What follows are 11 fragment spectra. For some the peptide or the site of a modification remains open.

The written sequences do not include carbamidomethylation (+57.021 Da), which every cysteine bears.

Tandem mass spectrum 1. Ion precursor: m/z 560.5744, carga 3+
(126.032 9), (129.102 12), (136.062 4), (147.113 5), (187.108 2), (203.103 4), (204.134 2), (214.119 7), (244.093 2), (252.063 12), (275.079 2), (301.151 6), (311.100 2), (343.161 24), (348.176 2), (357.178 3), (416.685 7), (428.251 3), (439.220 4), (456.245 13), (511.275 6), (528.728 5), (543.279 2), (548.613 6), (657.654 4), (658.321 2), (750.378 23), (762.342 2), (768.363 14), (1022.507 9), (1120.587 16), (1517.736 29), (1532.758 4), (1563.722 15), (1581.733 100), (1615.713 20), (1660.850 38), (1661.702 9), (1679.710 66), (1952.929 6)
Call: S[Phospho]DRKESM[Oxidation]PTSFGGGK (weak, 45%) / SDRKES[Phospho]M[Oxidation]PTSFGGGK (weak, 45%)
Too few site-determining ions to place the modification firmly.
Organism: Exaiptasia diaphana
Measured neutral mass: 1678.701 Da
Fragment annotation, taking the likeliest candidate: 1679.710 (precursor); 343.161 (b6-H3PO4++); 750.378 (y8); 129.102 (y1-H2O); 416.685 (b7-H3PO4++); 301.151 (y4-NH3); 147.113 (y1); 187.108 (y2-NH3); 204.134 (y2)

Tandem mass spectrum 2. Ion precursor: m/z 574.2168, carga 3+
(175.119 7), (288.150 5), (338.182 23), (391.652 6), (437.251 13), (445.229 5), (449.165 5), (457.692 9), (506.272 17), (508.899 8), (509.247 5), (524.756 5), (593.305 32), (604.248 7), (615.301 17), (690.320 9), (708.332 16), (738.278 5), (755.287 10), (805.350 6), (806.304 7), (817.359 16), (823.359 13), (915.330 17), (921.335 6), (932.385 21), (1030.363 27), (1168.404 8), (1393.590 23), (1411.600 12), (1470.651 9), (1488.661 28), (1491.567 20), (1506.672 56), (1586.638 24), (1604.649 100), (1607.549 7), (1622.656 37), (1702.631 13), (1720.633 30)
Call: IGHHS[Phospho]TSDDSS[Phospho]VYR (moderate, 70%) / IGHHSTS[Phospho]DDSS[Phospho]VYR (very weak, 15%) / IGHHST[Phospho]SDDSS[Phospho]VYR (very weak, 10%)
Too few site-determining ions to place the modification firmly.
Organism: Exaiptasia diaphana
Measured neutral mass: 1719.629 Da
Fragment annotation, taking the likeliest candidate: 593.305 (y5-H3PO4); 1720.633 (precursor); 1030.363 (b9); 338.182 (y2); 932.385 (b9-H3PO4); 615.301 (b6-H3PO4); 915.330 (b8); 506.272 (y4-H3PO4); 708.332 (y6-H3PO4); 817.359 (b8-H3PO4); 823.359 (y7-H3PO4); 437.251 (y3); 755.287 (y13-H3PO4++); 175.119 (y1); 806.304 (y6); 1607.549 (y13); 604.248 (y4); 921.335 (y7); 391.652 (b7-H2O++); 445.229 (b4); 449.165 (b8-H2O++)

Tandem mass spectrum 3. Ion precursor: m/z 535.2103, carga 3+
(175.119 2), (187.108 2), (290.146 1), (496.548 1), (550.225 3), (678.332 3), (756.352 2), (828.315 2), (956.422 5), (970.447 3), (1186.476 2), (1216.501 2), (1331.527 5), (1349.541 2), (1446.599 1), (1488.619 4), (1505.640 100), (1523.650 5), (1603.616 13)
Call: YRDDYDRYS[Phospho]DR (very strong, 99%)
PTMs: phosphorylation on S9
Elemental formula: C64H91N20O27P
Intensity explained: 24%
Cleavages seen: 4 of 10
Organism: Exaiptasia diaphana
Measured neutral mass: 1602.609 Da
Fragment annotation: 1603.616 (precursor); 956.422 (y7-H3PO4); 1331.527 (b10-H3PO4); 550.225 (b4); 678.332 (y5-H3PO4); 1216.501 (b9-H3PO4); 175.119 (y1); 1186.476 (y9-H3PO4); 828.315 (b6); 290.146 (y2)

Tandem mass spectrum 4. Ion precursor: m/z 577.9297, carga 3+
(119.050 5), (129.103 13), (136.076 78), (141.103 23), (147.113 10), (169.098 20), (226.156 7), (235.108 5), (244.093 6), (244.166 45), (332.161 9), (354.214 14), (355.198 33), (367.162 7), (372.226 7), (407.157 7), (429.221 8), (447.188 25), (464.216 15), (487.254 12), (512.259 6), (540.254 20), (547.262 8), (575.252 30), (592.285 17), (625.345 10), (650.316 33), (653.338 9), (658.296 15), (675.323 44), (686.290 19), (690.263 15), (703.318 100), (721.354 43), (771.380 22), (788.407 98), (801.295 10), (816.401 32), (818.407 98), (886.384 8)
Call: YGS[Phospho]REQLPAYDQPK (very strong, 99%)
PTMs: phosphorylation on S3
Elemental formula: C73H111N20O27P
Intensity explained: 67%
Cleavages seen: 8 of 13
Organism: Exaiptasia diaphana
Measured neutral mass: 1730.767 Da
Fragment annotation: 703.318 (b6-H3PO4); 818.407 (y7); 136.076 (immonium Y); 244.166 (y2); 721.354 (y6); 355.198 (y3-NH3); 650.316 (y5); 816.401 (b7-H3PO4); 575.252 (PAYDQ internal); 447.188 (PAYD internal); 141.103 (PA-CO internal); 169.098 (PA internal); 354.214 (y3-H2O); 129.103 (y1-H2O); 487.254 (y4); 801.295 (b6); 147.113 (y1); 332.161 (PAY internal); 226.156 (y2-H2O); 372.226 (y3); 407.157 (YDQ internal); 244.093 (DQ internal); 235.108 (AY internal)

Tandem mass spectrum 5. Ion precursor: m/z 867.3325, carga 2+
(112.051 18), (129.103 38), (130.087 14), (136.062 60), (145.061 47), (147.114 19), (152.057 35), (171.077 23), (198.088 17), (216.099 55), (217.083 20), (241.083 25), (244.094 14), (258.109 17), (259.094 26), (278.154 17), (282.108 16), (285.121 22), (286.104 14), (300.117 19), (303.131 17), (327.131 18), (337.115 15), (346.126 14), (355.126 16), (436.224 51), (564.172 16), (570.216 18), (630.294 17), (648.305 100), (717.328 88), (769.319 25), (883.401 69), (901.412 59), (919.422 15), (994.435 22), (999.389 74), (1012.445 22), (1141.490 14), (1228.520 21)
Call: SGASSSEEPSS[Phospho]PDSAMK (strong, 90%) / SGASSSEEPS[Phospho]SPDSAMK (very weak, 5%)
Too few site-determining ions to place the modification firmly.
PTMs: phosphorylation on S11
Elemental formula: C64H105N18O34PS
Intensity explained: 61%
Cleavages seen: 8 of 16
Organism: Exaiptasia diaphana
Measured neutral mass: 1732.650 Da
Fragment annotation, taking the likeliest candidate: 648.305 (y6); 717.328 (y7-H3PO4); 999.389 (y9); 901.412 (y9-H3PO4); 216.099 (b3); 436.224 (y4); 145.061 (b2); 129.103 (y1-H2O); 259.094 (EE internal); 241.083 (EE-H2O internal); 285.121 (b4-H2O); 217.083 (SE internal); 147.114 (y1); 630.294 (y6-H2O); 303.131 (b4); 278.154 (y2); 198.088 (b3-H2O); 564.172 (PSS[Phospho]PD internal); 130.087 (y1-NH3); 346.126 (SEE internal)

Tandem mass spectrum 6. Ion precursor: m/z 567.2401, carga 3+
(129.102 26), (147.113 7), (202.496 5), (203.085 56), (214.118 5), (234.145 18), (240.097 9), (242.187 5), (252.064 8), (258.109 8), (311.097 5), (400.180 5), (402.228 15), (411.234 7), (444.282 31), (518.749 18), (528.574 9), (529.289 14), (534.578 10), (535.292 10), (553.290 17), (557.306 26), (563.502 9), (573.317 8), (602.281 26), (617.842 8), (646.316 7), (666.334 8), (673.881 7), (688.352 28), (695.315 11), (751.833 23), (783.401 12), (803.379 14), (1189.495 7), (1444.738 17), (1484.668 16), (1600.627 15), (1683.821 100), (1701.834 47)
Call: VNKADDS[Phospho]SDDEPLSK (moderate, 70%) / VNKADDSS[Phospho]DDEPLSK (very weak, 30%)
Too few site-determining ions to place the modification firmly.
Organism: Exaiptasia diaphana
Measured neutral mass: 1698.698 Da
Fragment annotation, taking the likeliest candidate: 444.282 (y4); 688.352 (y6); 129.102 (y1-H2O); 751.833 (y14-H3PO4++); 234.145 (y2); 1600.627 (y14); 803.379 (y7); 534.578 (precursor-H3PO4+++); 147.113 (y1); 1189.495 (y11-H3PO4); 214.118 (b2); 400.180 (b8-H3PO4++)

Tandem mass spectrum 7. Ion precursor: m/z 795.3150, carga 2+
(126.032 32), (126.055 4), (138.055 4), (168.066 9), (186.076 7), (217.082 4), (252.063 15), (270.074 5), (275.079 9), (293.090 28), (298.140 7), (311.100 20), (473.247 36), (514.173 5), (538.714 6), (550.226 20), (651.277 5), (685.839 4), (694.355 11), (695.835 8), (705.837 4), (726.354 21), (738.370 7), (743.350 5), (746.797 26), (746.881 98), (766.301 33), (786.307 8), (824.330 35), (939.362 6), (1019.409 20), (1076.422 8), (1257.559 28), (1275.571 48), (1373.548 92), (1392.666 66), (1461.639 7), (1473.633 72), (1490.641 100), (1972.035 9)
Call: SEPAEHDPSS[Phospho]PNSR (moderate, 80%) / SEPAEHDPS[Phospho]SPNSR (very weak, 10%)
Too few site-determining ions to place the modification firmly.
Organism: Exaiptasia diaphana
Measured neutral mass: 1588.615 Da
Fragment annotation, taking the likeliest candidate: 1373.548 (y12); 1275.571 (y12-H3PO4); 473.247 (y4); 824.330 (y7); 766.301 (b7); 726.354 (y7-H3PO4); 550.226 (PAEHD internal); 1019.409 (b10-H3PO4); 786.307 (precursor-H2O++); 1076.422 (y9); 298.140 (EPA internal); 939.362 (y8); 538.714 (y9++); 651.277 (b6); 217.082 (b2)

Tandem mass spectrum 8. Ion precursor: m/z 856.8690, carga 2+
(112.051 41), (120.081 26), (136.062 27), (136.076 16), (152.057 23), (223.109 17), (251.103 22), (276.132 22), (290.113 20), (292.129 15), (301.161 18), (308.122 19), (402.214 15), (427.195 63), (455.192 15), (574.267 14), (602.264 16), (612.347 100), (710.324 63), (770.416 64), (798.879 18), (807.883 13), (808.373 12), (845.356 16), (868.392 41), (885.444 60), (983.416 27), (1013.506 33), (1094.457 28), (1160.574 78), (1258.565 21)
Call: YSGFFQDGTPLTGS[Phospho]R (strong, 90%) / YSGFFQDGTPLT[Phospho]GSR (very weak, 5%)
Too few site-determining ions to place the modification firmly.
PTMs: phosphorylation on S14
Elemental formula: C73H106N19O27P
Intensity explained: 87%
Cleavages seen: 7 of 14
Measured neutral mass: 1711.723 Da
Fragment annotation, taking the likeliest candidate: 612.347 (y6-H3PO4); 1160.574 (y11-H3PO4); 770.416 (y8-H3PO4); 427.195 (a4); 710.324 (y6); 885.444 (y9-H3PO4); 868.392 (y8); 1013.506 (y10-H3PO4); 1094.457 (y10-NH3); 983.416 (y9); 120.081 (immonium F); 251.103 (b2); 276.132 (FQ internal); 1258.565 (y11); 290.113 (b3-H2O); 308.122 (b3); 301.161 (y3-H3PO4); 223.109 (a2); 602.264 (b5); 845.356 (b7); 136.076 (immonium Y); 292.129 (SGF internal); 455.192 (b4); 402.214 (y4-H3PO4); 574.267 (a5); 807.883 (precursor-H3PO4++)

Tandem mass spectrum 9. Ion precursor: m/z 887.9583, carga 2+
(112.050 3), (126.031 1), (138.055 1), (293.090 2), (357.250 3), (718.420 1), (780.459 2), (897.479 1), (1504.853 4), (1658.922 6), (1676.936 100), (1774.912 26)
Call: TAS[Phospho]EGSLLRPGPTAPIK (moderate, 65%) / T[Phospho]ASEGSLLRPGPTAPIK (very weak, 15%) / TASEGS[Phospho]LLRPGPTAPIK (very weak, 10%)
Too few site-determining ions to place the modification firmly.
Measured neutral mass: 1773.902 Da
Fragment annotation, taking the likeliest candidate: 1774.912 (precursor); 1504.853 (y15-H3PO4); 357.250 (y3); 780.459 (y8); 718.420 (y14++); 897.479 (b9-H3PO4)

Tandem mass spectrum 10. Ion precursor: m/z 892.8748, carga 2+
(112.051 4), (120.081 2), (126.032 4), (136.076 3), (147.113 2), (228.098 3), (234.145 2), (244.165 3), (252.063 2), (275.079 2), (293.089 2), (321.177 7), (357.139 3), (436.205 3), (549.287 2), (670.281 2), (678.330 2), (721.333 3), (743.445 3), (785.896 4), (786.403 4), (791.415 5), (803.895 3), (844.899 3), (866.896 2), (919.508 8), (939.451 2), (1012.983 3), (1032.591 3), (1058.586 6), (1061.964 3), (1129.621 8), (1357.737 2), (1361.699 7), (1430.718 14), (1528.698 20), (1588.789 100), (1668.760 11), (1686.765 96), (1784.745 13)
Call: SAS[Phospho]EMS[Phospho]IKLEIDSSK (moderate, 65%) / S[Phospho]ASEMS[Phospho]IKLEIDSSK (very weak, 30%)
Too few site-determining ions to place the modification firmly.
Organism: Exaiptasia diaphana
Measured neutral mass: 1783.735 Da
Fragment annotation, taking the likeliest candidate: 1528.698 (y13-H3PO4); 1784.745 (precursor); 919.508 (y8); 321.177 (y3); 1361.699 (y12-H3PO4); 791.415 (y7); 1032.591 (y9); 721.333 (y12-H2O++); 228.098 (b3-H3PO4); 436.205 (y4); 357.139 (b4-H3PO4); 549.287 (y5); 234.145 (y2); 147.113 (y1); 678.330 (y6)

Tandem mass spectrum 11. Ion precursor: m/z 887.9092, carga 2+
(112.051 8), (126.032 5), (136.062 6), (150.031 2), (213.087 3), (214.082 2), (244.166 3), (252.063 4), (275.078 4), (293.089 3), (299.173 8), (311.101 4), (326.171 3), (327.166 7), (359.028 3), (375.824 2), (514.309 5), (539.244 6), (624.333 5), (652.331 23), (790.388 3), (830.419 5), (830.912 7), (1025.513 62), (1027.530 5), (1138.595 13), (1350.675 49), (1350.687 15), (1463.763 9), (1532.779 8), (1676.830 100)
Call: S[Phospho]GSLPDIPNNADNRPK (weak, 50%) / SGS[Phospho]LPDIPNNADNRPK (weak, 40%)
Too few site-determining ions to place the modification firmly.
Measured neutral mass: 1773.804 Da
Fragment annotation, taking the likeliest candidate: 1025.513 (y9); 1350.675 (y12); 652.331 (b7-H3PO4); 1138.595 (y10); 1463.763 (y13); 1532.779 (y14-H2O); 327.166 (b4-H3PO4); 539.244 (b6-H3PO4); 514.309 (y4); 244.166 (y2); 213.087 (PD internal); 326.171 (LPD internal); 214.082 (b3-H3PO4)

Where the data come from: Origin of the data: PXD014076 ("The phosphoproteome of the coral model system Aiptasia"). Sample organism: Exaiptasia diaphana. Proteins were proteolysed with trypsin. Processing: isotope clusters collapsed and converted to charge 1; other peaks left as measured.